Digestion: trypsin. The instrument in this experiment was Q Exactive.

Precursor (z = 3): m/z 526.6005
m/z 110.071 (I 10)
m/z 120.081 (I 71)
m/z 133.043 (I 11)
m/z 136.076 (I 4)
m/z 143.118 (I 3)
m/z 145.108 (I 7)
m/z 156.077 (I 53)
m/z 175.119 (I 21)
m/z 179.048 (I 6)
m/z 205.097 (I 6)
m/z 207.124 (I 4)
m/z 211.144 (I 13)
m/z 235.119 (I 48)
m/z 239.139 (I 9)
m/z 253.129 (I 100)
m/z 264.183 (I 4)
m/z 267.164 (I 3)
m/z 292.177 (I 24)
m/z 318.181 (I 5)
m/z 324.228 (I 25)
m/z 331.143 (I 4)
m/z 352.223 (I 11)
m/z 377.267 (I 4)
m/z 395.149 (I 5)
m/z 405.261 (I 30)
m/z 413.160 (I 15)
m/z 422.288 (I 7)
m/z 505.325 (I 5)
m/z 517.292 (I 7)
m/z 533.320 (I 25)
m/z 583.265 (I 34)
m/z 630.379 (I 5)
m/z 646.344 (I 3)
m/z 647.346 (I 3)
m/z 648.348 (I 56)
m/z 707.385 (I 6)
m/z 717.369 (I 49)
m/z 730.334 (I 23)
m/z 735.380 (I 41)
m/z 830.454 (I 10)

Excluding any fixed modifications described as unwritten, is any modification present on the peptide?
Yes. To report: an iTRAQ 4-plex tag on the N-terminus and carbamidomethylation on C10.

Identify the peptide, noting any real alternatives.
[iTRAQ4plex]-FIQDSIFGLC[Carbamidomethyl]PH
Assignment confidence: 99%
Could also be: nothing close

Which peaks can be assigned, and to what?
- imm(H), 110.071
- imm(F), 120.081
- imm(C(cam)), 133.043
- tag ion, 145.108
- y1, 156.077
- internal-FG, 205.097
- y2-H2O, 235.119
- y2, 253.129
- a1, 264.183
- b1, 292.177
- internal-IFG, 318.181
- internal-GLC[Carbamidomethyl], 331.143
- a2, 377.267
- y3-H2O, 395.149
- b2, 405.261
- y3, 413.160
- a3, 505.325
- b3, 533.320
- y5, 583.265
- b4, 648.348
- a5, 707.385
- b5-H2O, 717.369
- y6, 730.334
- b5, 735.380
- b6-H2O, 830.454

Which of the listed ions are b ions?
b1, b2, b3, b4 and b5.